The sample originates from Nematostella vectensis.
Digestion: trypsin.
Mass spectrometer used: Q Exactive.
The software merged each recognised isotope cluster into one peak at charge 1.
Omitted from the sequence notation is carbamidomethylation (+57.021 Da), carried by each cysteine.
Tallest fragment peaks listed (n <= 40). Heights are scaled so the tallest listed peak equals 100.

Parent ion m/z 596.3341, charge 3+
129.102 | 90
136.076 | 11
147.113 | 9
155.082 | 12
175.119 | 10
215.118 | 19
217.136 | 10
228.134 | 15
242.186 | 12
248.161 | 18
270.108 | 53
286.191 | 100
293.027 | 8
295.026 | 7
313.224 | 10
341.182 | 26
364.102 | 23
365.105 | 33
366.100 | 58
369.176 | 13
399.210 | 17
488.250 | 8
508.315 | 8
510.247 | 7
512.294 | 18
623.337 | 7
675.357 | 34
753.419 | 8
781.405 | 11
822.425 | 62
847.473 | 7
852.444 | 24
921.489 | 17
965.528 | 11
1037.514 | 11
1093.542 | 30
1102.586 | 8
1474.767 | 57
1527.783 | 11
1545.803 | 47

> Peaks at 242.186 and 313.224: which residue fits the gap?
Delta = 71.038; match: alanine (A) (residue mass 71.037).

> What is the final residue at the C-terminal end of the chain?
Lysine [K].

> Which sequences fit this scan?
IKAPGFAHLAGTDFITK (very strong)

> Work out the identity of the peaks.
147.11 is y1; 248.16 is y2; 508.32 is y4; 623.34 is y5; 781.41 is y7; 852.44 is y8; 965.53 is y9; 1102.59 is y10; 1474.77 is y14; 1545.80 is y15; 242.19 is b2; 313.22 is b3; 129.10 is y1-H2O; 1527.78 is y15-H2O; 510.25 is int(PGFAH)

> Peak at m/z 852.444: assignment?
The identity of the m/z 852.444 peak is y8: the last 8 residues (AGTDFITK), charge 1+.

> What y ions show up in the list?
y1, y2, y4, y5, y7, y8, y9, y10, y14 and y15.